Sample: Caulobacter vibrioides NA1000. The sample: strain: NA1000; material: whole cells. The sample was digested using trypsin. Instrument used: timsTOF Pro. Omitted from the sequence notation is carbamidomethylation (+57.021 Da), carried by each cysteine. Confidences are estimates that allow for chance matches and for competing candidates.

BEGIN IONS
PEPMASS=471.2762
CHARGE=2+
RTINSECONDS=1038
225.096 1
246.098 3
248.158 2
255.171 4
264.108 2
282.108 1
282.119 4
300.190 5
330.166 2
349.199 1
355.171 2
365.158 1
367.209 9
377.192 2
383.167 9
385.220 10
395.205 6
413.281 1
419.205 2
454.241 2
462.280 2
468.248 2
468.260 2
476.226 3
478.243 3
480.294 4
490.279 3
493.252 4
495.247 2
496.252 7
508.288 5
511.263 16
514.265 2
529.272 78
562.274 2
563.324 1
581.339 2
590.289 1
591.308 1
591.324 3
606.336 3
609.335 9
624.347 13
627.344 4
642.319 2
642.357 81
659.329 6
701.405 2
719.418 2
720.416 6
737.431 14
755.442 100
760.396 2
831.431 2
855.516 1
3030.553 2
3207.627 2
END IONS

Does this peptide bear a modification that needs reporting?
No, nothing to report.

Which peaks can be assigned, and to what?
* 248.158 = y2
* 385.220 = y3
* 529.272 = y5
* 642.357 = y6
* 755.442 = y7
* 300.190 = b3
* 413.281 = b4
* 367.209 = y3-H2O
* 454.241 = y4-H2O
* 511.263 = y5-H2O
* 624.347 = y6-H2O
* 737.431 = y7-H2O
* 225.096 = internal SH
* 264.108 = internal GSH-H2O
* 282.119 = internal GSH
* 383.167 = internal GSHT
* 395.205 = internal IGSH

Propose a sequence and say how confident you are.
1. SVLIGSHTK, probability 99%

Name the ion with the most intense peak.
The m/z 755.442 peak is y7, meaning the last 7 residues (LIGSHTK), charge 1+.

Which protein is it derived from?
Succinate--CoA ligase [ADP-forming] subunit alpha (sucD, A0A0H3C3C4), residues 2 to 10.

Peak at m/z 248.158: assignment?
m/z 248.158 represents y2, namely the last 2 residues (TK), charge 1+.

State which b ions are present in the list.
b3 and b4.